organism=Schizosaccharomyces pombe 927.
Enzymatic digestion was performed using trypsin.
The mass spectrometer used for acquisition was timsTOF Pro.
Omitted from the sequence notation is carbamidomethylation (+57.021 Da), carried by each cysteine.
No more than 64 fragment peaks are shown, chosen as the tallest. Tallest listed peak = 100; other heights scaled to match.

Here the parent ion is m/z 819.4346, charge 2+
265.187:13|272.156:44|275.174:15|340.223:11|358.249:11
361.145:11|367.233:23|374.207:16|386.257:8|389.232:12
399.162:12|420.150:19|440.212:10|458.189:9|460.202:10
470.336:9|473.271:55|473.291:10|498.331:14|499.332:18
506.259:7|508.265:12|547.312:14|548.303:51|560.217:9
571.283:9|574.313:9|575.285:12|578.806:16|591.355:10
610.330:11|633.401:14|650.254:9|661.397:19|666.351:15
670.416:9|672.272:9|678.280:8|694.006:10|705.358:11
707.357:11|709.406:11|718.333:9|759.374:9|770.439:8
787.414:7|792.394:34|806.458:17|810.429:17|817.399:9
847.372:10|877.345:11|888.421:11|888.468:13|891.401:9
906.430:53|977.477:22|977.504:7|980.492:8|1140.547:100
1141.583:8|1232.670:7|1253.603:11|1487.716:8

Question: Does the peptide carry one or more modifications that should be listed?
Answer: No, none.

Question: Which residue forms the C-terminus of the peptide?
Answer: The residue is lysine (K).

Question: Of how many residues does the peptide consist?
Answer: 16 residues.

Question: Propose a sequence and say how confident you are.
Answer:
1. TGILIYANSMTPSAAK, near certain, 99%

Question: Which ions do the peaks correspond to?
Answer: {"272.156": "b3", "367.233": "b4-H2O", "470.336": "a5", "473.271": "y5", "498.331": "b5", "574.313": "y6", "661.397": "b6", "705.358": "y7", "792.394": "y8", "810.429": "p-H2O++", "888.421": "y9-H2O", "906.430": "y9", "977.477": "y10", "1140.547": "y11", "1253.603": "y12"}

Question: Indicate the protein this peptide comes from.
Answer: DNA-directed RNA polymerases I, II, and III subunit RPABC1 (rpb5, Q09191), residues 101 to 116.

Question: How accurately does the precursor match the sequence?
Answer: The m/z calculates to 819.4320, so the error is +3.2 ppm.

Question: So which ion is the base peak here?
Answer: m/z 1140.547 is assigned as y11, that is, the last 11 residues (YANSMTPSAAK), charge 1+.